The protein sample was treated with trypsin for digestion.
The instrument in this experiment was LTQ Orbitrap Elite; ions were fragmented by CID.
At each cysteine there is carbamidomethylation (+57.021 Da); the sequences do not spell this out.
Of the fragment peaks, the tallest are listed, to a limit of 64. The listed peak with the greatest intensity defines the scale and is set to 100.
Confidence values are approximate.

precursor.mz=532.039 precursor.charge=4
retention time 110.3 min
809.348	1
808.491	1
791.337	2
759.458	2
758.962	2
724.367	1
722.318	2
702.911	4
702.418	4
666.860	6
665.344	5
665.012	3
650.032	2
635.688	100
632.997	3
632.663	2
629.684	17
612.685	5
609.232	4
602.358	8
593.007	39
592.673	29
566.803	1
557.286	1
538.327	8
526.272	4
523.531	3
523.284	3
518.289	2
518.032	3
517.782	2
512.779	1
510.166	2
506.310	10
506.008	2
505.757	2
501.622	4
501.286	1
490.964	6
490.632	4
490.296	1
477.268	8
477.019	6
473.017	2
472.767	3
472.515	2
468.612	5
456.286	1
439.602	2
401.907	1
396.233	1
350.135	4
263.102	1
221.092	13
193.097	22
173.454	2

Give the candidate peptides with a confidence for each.
GYECVLSIQGAVHRVPALR
Assignment confidence: 0.99

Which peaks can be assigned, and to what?
a2 193.097, b2 221.092, b3 350.135, y11 3+ 401.907, y12 3+ 439.602, y13 3+ 468.612, y17 4+ 477.019, y17 4+ isotope 477.268, y14 3+ 506.310, b4 510.166, y18 4+ 517.782, y18 4+ isotope 518.032, y10 2+ 538.327, b15 3+ 557.286, y16 3+ 592.673, y16 3+ isotope 593.007, y11 2+ 602.358, b5 609.232, y17 3+ 635.688, y13 2+ 702.418, b6 722.318, y14 2+ 758.962, y14 2+ isotope 759.458, b7-H2O 791.337, y15 2+ 808.491, b7 809.348